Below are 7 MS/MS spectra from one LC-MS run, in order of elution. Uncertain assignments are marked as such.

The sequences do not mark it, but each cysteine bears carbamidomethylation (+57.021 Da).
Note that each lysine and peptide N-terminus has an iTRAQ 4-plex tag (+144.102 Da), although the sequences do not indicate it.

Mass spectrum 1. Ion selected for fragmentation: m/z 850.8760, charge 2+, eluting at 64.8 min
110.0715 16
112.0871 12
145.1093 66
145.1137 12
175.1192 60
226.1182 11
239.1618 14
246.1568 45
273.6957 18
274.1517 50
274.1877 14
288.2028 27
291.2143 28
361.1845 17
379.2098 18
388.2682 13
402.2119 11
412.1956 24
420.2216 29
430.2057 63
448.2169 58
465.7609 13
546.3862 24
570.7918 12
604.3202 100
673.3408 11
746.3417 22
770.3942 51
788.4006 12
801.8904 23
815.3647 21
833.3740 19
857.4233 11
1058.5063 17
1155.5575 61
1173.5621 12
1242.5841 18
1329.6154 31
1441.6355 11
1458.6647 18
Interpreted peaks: {"175.1192": "y1", "379.2098": "y3", "604.3202": "y5", "274.1517": "b1", "361.1845": "b2", "448.2169": "b3", "746.3417": "b6", "833.3740": "b7", "673.3408": "y6-98", "770.3942": "y7-98", "857.4233": "y8-98", "1058.5063": "y10-98", "1155.5575": "y11-98", "1242.5841": "y12-98", "1329.6154": "y13-98", "430.2057": "b3-18", "815.3647": "b7-18", "246.1568": "a1", "420.2216": "a3", "801.8904": "p-98^2", "226.1182": "internal PQ", "112.0871": "R-17 immonium", "145.1093": "tag ion"}
Leading candidate: ESSPSNSPS(ph)PQGFR
ID confidence: confident, 98%
Competing matches: n/a
Mods: phosphorylation on S9; Intensity explained: 75%; Measured neutral mass: 1699.737 Da

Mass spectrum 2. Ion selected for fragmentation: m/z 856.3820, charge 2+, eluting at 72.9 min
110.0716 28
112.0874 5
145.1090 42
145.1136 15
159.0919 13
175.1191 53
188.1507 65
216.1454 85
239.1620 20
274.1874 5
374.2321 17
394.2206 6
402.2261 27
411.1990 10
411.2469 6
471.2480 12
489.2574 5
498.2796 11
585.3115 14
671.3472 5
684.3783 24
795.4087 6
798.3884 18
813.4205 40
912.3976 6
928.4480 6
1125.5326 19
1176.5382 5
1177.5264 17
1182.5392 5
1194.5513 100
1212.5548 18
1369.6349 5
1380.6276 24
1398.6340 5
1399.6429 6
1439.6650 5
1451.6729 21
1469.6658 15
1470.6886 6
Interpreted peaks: {"175.1191": "y1", "274.1874": "y2", "411.2469": "y3", "498.2796": "y4", "585.3115": "y5", "684.3783": "y6", "813.4205": "y7", "928.4480": "y8", "216.1454": "b1", "402.2261": "b2", "489.2574": "b3", "394.2206": "y3-17", "795.4087": "y7-18", "1125.5326": "y10-98", "1212.5548": "y11-98", "1398.6340": "y12-98", "471.2480": "b3-18", "1439.6650": "b12-98", "188.1507": "a1", "374.2321": "a2", "411.1990": "internal VSSH", "110.0716": "H immonium", "112.0874": "R-17 immonium", "159.0919": "W immonium", "145.1090": "tag ion", "1399.6429": "y12-98 13C"}
Leading candidate: AWSS(ph)QDEVSSHVR
ID confidence: confident, 98%
Competing matches: n/a
Mods: phosphorylation on S4; Intensity explained: 67%; Measured neutral mass: 1710.749 Da

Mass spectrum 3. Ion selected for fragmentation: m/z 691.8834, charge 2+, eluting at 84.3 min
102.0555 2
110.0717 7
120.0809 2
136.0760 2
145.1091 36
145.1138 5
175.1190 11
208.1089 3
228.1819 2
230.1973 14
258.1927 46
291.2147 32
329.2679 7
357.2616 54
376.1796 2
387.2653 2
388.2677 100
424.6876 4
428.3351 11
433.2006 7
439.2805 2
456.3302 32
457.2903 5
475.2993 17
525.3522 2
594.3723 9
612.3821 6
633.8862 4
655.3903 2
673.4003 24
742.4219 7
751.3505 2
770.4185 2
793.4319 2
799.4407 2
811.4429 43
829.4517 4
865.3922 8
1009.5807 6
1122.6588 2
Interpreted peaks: {"291.2147": "y1", "388.2677": "y2", "475.2993": "y3", "673.4003": "y5", "258.1927": "b1", "357.2616": "b2", "456.3302": "b3", "457.2903": "y3-18", "655.3903": "y5-18", "742.4219": "y6-98", "829.4517": "y7-98", "525.3522": "b4-18", "612.3821": "b5-98", "230.1973": "a1", "329.2679": "a2", "428.3351": "a3", "145.1091": "tag ion"}
Leading candidate: LVVSS(ph)PTSPK
ID confidence: fairly confident, 85%
Competing matches: LVVS(ph)SPTSPK - doubtful, 10%
Mods: phosphorylation on S5; Intensity explained: 75%; Measured neutral mass: 1381.752 Da

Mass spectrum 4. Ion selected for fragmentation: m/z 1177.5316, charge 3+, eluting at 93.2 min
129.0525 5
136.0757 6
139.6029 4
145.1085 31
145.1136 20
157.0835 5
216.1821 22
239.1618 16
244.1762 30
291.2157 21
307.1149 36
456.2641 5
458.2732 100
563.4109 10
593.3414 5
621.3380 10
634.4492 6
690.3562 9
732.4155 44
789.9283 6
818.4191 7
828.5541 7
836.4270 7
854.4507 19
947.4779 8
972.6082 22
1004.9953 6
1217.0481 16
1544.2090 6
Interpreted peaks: {"291.2157": "y1", "563.4109": "y2", "634.4492": "y3", "828.5541": "y5", "972.6082": "y7", "732.4155": "y11^2", "789.9283": "y12^2", "854.4507": "y13^2", "947.4779": "y15^2", "1004.9953": "y16^2", "244.1762": "b1", "458.2732": "b3", "621.3380": "b4", "836.4270": "b6", "690.3562": "b5-18", "818.4191": "b6-18", "216.1821": "a1", "593.3414": "a4", "136.0757": "Y immonium", "145.1085": "tag ion"}
Leading candidate: VVDYSQFQES(ph)DDADEDYGRDSGPPAKK
ID confidence: fairly confident, 85%
Competing matches: VVDYS(ph)QFQESDDADEDYGRDSGPPAKK - doubtful, 15%
Mods: phosphorylation on S10; Intensity explained: 77%; Measured neutral mass: 3529.573 Da

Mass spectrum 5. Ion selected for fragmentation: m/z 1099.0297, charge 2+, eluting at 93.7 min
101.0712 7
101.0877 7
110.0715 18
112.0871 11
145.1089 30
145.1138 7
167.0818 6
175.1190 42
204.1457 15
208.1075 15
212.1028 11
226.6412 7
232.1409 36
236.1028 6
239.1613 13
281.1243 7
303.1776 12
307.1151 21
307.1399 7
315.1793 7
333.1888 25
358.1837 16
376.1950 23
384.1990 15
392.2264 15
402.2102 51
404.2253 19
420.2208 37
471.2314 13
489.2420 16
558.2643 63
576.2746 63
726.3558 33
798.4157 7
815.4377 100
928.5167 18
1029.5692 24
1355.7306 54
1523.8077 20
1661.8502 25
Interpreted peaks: {"175.1190": "y1", "303.1776": "y2", "404.2253": "y3", "815.4377": "y7", "928.5167": "y8", "1029.5692": "y9", "1355.7306": "y12", "1523.8077": "y14", "232.1409": "b1", "333.1888": "b2", "420.2208": "b3", "798.4157": "y7-17", "315.1793": "b2-18", "402.2102": "b3-18", "489.2420": "b4-18", "576.2746": "b5-98", "204.1457": "a1", "392.2264": "a3", "212.1028": "internal PN", "101.0712": "Q immonium", "112.0871": "R-17 immonium", "145.1089": "tag ion"}
Leading candidate: STSSS(ph)PAPTQTLPNSITQR
ID confidence: leaning, 70%
Competing matches: STSS(ph)SPAPTQTLPNSITQR - doubtful, 30%
Measured neutral mass: 2196.045 Da

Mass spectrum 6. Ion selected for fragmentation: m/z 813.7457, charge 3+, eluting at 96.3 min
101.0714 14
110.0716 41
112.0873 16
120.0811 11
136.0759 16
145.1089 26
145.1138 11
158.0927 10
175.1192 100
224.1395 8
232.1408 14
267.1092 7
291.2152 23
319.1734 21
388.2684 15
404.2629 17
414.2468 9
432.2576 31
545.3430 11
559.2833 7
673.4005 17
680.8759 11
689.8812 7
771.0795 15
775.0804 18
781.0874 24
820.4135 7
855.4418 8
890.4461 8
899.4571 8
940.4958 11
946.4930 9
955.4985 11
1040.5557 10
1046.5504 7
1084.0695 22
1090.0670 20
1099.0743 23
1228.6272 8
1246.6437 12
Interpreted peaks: {"175.1192": "y1", "232.1408": "b1", "319.1734": "b2", "432.2576": "b3", "545.3430": "b4", "673.4005": "b5", "689.8812": "b11^2", "158.0927": "y1-17", "559.2833": "y5-98", "1246.6437": "y11-98", "955.4985": "y16-98^2", "414.2468": "b3-18", "680.8759": "b11-18^2", "1084.0695": "b18-98^2", "404.2629": "a3", "781.0874": "p-98^3", "267.1092": "internal HE", "101.0714": "Q immonium", "110.0716": "H immonium", "112.0873": "R-17 immonium", "136.0759": "Y immonium", "145.1089": "tag ion"}
Leading candidate: SSILQHERPVSIYQSS(ph)IDR
ID confidence: tentative, 50%
Competing matches: SSILQHERPVSIYQS(ph)SIDR - tentative, 45%
Measured neutral mass: 2438.215 Da

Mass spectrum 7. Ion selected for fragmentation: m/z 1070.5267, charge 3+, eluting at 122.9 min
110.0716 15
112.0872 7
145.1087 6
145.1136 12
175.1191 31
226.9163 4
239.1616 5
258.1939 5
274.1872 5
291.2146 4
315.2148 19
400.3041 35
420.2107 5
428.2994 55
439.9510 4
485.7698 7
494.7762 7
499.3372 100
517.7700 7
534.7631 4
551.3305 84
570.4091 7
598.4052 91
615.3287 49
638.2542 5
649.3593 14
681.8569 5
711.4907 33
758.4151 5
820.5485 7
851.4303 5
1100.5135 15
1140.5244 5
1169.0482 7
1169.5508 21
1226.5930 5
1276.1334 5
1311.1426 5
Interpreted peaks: {"175.1191": "y1", "274.1872": "y2", "615.3287": "y5", "258.1939": "b1", "315.2148": "b2", "428.2994": "b3", "499.3372": "b4", "598.4052": "b5", "711.4907": "b6", "551.3305": "y5-64", "517.7700": "y9-98^2", "400.3041": "a3", "570.4091": "a5", "110.0716": "H immonium", "112.0872": "R-17 immonium", "145.1087": "tag ion"}
Leading candidate: LGIAVIHGEAQDAESDLVDGRHS(ph)PPM(ox)VR
ID confidence: fairly confident, 85%
Competing matches: n/a
Mods: phosphorylation on S23 and oxidation on M26; Intensity explained: 78%; Measured neutral mass: 3208.558 Da

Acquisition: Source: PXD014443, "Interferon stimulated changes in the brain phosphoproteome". Sample source (organism): Mus musculus. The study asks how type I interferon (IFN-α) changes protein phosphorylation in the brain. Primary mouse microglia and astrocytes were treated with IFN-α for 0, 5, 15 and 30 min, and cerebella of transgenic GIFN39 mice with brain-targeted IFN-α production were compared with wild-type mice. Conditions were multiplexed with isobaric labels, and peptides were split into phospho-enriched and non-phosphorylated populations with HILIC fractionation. Sample conditions: material: primary astrocytes; extract: singly phosphorylated peptides; fraction: 2. The proteins were cleaved with trypsin. Spectra from Q Exactive.